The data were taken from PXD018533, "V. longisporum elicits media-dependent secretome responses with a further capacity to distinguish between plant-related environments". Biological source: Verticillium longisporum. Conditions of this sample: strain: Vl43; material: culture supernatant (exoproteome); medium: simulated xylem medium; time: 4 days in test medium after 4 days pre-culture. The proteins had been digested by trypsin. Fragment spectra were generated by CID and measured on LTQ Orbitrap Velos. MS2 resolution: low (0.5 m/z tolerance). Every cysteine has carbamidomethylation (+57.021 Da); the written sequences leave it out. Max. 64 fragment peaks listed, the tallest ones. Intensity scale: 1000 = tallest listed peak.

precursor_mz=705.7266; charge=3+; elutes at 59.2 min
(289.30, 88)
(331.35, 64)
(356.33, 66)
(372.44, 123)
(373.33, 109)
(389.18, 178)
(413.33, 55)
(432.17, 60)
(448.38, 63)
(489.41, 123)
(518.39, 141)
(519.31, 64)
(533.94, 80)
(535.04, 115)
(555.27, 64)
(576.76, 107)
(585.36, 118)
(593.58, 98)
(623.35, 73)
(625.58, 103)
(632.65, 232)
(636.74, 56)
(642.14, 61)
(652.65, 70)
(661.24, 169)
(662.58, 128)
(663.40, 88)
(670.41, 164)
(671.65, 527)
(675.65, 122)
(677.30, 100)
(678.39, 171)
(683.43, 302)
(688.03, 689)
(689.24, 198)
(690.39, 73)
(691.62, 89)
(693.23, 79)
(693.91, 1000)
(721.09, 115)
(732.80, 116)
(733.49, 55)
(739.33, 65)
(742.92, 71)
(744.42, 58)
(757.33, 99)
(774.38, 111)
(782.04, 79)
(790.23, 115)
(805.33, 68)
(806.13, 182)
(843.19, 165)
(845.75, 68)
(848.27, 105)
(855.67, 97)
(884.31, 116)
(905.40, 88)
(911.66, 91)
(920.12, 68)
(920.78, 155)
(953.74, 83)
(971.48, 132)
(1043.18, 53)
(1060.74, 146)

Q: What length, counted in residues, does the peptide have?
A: Residues: 20.

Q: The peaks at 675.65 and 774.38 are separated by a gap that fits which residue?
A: The gap comes to 98.73. The residue that fits is valine (V), residue mass 99.07.

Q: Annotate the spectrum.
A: 518.39 (y4), 732.80 (y6 +TL), 845.75 (y7 +L), 1060.74 (y9 +NT), 671.65 (y12(2+) +PAL), 721.09 (y13(2+) +V), 331.35 (b3 +TTQ), 432.17 (b4 +T), 489.41 (b5 +G), 675.65 (b7 +SV), 774.38 (b8 +V), 585.36 (b12(2+)), 920.78 (b18(2+)), 971.48 (b19(2+) +T), 372.44 (y3-NH3), 683.43 (b14-H2O(2+)), 911.66 (b18-H2O(2+)), 519.31 (y4 isotope)

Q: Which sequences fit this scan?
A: TTQTGSVVPALNTLTLELTR
Reliability: secure

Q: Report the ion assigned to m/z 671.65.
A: m/z 671.65 is y12(2+): the last 12 residues (PALNTLTLELTR), charge 2+.

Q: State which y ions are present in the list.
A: y4, y6, y7, y9, y12 and y13.